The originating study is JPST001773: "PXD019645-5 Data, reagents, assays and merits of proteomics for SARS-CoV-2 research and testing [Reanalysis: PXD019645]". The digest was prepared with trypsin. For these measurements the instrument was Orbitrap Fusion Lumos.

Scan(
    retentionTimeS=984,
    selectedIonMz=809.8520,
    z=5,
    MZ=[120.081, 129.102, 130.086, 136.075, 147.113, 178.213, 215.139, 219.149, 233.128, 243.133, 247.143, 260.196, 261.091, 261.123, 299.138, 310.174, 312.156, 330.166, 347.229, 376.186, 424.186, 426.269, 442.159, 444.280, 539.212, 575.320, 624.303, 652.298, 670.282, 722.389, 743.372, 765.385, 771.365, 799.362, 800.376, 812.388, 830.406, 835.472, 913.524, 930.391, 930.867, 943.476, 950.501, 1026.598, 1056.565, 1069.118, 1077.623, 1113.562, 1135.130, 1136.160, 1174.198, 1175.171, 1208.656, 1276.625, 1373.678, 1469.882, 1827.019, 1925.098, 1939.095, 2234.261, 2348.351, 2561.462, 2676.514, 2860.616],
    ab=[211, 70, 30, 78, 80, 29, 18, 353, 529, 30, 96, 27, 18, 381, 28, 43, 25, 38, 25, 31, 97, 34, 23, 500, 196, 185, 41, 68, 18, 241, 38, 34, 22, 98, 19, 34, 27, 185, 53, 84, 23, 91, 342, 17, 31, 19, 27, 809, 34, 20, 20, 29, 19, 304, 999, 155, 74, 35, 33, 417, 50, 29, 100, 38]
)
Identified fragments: y1-H2O = 129.102; y1-NH3 = 130.086; immonium Y = 136.075; y1 = 147.113; y2 = 310.174; b8 = 743.372; b9-H2O = 812.388; b9 = 830.406; b10 = 943.476; b11 = 1056.565; y18^2 = 1069.118; y20^2 = 1174.198; y12 = 1469.882; y16 = 1939.095; y19 = 2234.261; y22 = 2561.462; y23 = 2676.514; y25 = 2860.616
Best candidate: KEGNASGVSLLEALDTILPPTRPTDKPLRLPLQDVYK [highly likely, 90%]
Modifications: none; Formula: C181H302N48O56; Calculated monoisotopic mass: 4044.2259 Da; Precursor error: -0.6 ppm; Matched intensity: 17%; Cleavages seen: 14 of 36; Observed mass: 4044.224 Da; Residues the ladder does not order: K1-V8, A13-L14, T16-I17, P20-T21, R22-D25, K26-V35